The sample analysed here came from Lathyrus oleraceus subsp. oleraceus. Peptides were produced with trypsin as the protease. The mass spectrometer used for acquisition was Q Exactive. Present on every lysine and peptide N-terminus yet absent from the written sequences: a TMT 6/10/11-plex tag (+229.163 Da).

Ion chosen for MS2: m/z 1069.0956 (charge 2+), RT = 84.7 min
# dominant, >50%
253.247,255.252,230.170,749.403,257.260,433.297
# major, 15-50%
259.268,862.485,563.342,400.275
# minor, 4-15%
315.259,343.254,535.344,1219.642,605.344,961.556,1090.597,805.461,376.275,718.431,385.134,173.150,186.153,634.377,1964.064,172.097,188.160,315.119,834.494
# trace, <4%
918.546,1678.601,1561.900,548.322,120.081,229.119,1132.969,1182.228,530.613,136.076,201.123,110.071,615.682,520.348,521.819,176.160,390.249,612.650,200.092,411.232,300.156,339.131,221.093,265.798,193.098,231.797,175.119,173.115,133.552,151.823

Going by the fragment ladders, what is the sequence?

The precursor's neutral mass is 2136.177 Da, given m/z 1069.0956 and charge 2+.

y series from the C-terminal end, starting value H2O + H+ (19.018):
y1 376.275: +357.257 = K(+229.16)
y2 433.297: +57.022 = G
y3 548.322: +115.025 = D
y4 605.344: +57.022 = G
y5 718.431: +113.087 = L/I
y6 805.461: +87.030 = S
y7 918.546: +113.085 = L/I
Delta (MH+ - last y): 1218.64 = a stretch that the mass alone does not identify

b series (read from the N-terminus; start 1.007, a proton):
b1 343.254: +342.247 = L/I with the terminal +229.16
b2 400.275: +57.021 = G
b3 563.342: +163.067 = Y
b4 634.377: +71.035 = A
b5 749.403: +115.026 = D
b6 862.485: +113.082 = L/I
b7 961.556: +99.071 = V
b8 1090.597: +129.041 = E
b9 1219.642: +129.045 = E

The matching sequence is LGYADLVEELSLGDGK, which has a calculated mass of 2136.172 Da. Note that the steps do not separate L from I.

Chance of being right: 99%
Peak annotations:
Y immonium: 136.076
int(GY-CO): 193.098
int(LS): 201.123
int(GY): 221.093
int(DL): 229.119
intact tag: 230.170
int(ADL): 300.156
a1: 315.259
b1: 343.254
y1: 376.275
b2: 400.275
y2: 433.297
a3: 535.344
y3: 548.322
b3: 563.342
y4: 605.344
b4: 634.377
y5: 718.431
b5: 749.403
y6: 805.461
a6: 834.494
b6: 862.485
y7: 918.546
b7: 961.556
b8: 1090.597
b9: 1219.642